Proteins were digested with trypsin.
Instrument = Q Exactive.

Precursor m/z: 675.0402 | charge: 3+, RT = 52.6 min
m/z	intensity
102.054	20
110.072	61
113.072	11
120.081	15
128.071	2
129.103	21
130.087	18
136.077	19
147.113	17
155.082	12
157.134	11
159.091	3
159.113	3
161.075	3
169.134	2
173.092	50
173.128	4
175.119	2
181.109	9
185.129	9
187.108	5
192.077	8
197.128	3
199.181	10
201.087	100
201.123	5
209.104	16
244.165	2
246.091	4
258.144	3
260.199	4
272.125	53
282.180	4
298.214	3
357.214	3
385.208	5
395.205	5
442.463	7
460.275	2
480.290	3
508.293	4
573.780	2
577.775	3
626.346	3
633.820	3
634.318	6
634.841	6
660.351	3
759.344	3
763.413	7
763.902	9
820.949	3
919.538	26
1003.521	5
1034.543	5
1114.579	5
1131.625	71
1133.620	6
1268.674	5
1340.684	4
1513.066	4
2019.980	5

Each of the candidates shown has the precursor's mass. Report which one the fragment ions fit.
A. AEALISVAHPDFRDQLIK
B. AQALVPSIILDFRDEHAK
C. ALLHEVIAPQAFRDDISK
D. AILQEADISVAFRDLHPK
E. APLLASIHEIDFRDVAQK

Best fit: A

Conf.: very high
Assigned peaks: Imm-E 102.05, Imm-H 110.07, Imm-F 120.08, y1-18 129.10, y1-17 130.09, y1 147.11, int AL-28 157.13, int SV-28 159.11, a2 173.09, int IS-28 173.13, int AH-28 181.11, int AL 185.13, int SV 187.11, b2 201.09, int IS 201.12, int AH 209.10, int SVA 258.14, y2 260.20, b3 272.13, int ALI 298.21, a4 357.21, b4 385.21, int SVAH 395.21, y7^2+ 460.28, b5-18 480.29, y10^2+ 634.84, int PDFRDQ 759.34, y13^2+ 763.41, y7 919.54, y9-17 1114.58, y9 1131.63, y10 1268.67